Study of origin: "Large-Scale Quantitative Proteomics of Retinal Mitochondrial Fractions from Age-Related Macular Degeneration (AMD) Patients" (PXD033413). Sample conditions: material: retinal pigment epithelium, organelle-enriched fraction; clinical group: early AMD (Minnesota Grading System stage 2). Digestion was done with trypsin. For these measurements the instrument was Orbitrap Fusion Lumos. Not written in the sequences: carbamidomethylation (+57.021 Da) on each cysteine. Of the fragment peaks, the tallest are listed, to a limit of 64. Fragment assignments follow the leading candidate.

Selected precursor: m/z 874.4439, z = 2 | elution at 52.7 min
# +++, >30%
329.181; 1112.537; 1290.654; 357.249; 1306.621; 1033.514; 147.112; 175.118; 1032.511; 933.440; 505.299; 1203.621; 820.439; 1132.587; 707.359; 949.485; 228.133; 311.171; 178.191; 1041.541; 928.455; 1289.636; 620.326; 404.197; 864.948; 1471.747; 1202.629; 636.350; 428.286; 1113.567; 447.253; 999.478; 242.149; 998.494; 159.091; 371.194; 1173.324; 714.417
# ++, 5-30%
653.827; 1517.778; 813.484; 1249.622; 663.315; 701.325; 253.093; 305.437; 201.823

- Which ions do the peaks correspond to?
  147.112 (y1), 505.299 (y5), 620.326 (y6), 707.359 (y7), 820.439 (y8), 949.485 (y9), 1112.537 (y10), 1249.622 (y11), 1306.621 (y12), 653.827 (y12^2), 228.133 (b2), 329.181 (b3), 636.350 (b6), 928.455 (b8), 1041.541 (b9), 311.171 (b3-H2O)

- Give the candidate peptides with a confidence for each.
  LNTIGHYEISN[Deamidated]GSTIK
ID confidence: confident, 98%